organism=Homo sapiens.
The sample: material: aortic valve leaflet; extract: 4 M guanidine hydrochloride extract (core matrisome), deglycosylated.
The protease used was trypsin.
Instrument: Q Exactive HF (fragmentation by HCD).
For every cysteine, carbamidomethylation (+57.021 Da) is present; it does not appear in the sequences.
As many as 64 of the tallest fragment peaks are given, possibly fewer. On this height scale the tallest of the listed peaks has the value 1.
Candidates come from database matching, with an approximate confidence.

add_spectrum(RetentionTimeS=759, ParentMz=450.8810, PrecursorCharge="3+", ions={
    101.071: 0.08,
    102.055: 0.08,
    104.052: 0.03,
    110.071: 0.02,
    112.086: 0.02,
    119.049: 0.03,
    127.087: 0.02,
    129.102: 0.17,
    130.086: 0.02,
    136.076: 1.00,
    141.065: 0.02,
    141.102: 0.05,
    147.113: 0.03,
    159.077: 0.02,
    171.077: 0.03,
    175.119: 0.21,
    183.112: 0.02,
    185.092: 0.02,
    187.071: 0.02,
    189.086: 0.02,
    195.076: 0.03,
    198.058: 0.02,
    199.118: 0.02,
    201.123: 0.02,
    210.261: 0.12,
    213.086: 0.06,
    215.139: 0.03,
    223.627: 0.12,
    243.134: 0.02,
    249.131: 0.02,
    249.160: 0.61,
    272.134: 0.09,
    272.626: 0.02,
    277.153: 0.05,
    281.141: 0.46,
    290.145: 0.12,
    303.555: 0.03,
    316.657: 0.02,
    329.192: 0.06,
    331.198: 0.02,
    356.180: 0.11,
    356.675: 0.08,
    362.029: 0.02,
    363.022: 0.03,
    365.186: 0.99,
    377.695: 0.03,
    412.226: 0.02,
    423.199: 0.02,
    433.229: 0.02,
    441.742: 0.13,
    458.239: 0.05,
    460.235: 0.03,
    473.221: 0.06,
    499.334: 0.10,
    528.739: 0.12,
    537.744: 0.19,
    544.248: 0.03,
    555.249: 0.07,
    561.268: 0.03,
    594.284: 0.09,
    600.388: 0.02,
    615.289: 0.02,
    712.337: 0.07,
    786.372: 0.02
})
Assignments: 175.119 [y1], 290.145 [y2], 223.627 [y3++], 561.268 [y4], 281.141 [y4++], 316.657 [y5++], 365.186 [y6++], 473.221 [y8++], 537.744 [y9++], 594.284 [y10++], 277.153 [b2], 272.134 [y2-H2O], 544.248 [y4-NH3], 272.626 [y4-NH3++], 615.289 [y5-NH3], 712.337 [y6-NH3], 356.180 [y6-H2O++], 356.675 [y6-NH3++], 528.739 [y9-H2O++], 249.160 [a2], 159.077 [int. AN(deam)-CO], 185.092 [int. DP-CO], 187.071 [int. AN(deam)], 213.086 [int. DP], 215.139 [int. IE-CO], 243.134 [int. IE], 555.249 [int. PAN(deam)RD], 102.055 [immonium E], 112.086 [immonium R-NH3], 136.076 [immonium Y]
Candidate: YIETDPAN(deam)RDR (99%)
Theoretical neutral mass: 1349.6212 Da
Share of listed intensity explained: 78%
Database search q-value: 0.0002